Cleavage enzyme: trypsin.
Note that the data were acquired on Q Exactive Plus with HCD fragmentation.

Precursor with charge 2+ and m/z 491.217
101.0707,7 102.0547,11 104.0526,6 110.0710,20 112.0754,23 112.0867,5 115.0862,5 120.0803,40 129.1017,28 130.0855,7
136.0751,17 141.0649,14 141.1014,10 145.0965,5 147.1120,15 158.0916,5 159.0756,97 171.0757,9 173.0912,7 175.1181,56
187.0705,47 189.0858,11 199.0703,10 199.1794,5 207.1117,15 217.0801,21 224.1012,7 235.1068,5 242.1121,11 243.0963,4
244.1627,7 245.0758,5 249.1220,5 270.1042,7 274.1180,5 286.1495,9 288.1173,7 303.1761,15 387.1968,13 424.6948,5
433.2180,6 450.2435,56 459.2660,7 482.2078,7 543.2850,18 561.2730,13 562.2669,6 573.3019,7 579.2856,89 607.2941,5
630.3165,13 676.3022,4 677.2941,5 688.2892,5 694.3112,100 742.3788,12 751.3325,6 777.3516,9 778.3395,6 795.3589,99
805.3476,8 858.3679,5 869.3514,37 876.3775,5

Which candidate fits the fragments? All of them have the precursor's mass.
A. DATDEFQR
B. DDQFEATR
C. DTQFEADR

A
For the b and y ions, the match counts are 8 for A, 1 for B and 2 for C.

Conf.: 99%
Ion assignments: 175.1181 is y1 +R, 303.1761 is y2 +Q, 450.2435 is y3 +F, 579.2856 is y4 +E, 694.3112 is y5 +D, 795.3589 is y6 +T, 187.0705 is b2 +DA, 288.1173 is b3 +T, 158.0916 is y1-NH3, 286.1495 is y2-NH3, 433.2180 is y3-NH3, 561.2730 is y4-H2O, 676.3022 is y5-H2O, 777.3516 is y6-H2O, 778.3395 is y6-NH3, 424.6948 is y7-H2O++, 270.1042 is b3-H2O, 159.0756 is a2, 482.2078 is prec-H2O++, 145.0965 is internal-AT-CO, 173.0912 is internal-AT, 189.0858 is internal-TD-CO, 199.0703 is internal-TD-H2O, 217.0801 is internal-TD, 245.0758 is internal-DE, 101.0707 is imm(Q), 102.0547 is imm(E), 112.0867 is imm(R-NH3), 120.0803 is imm(F)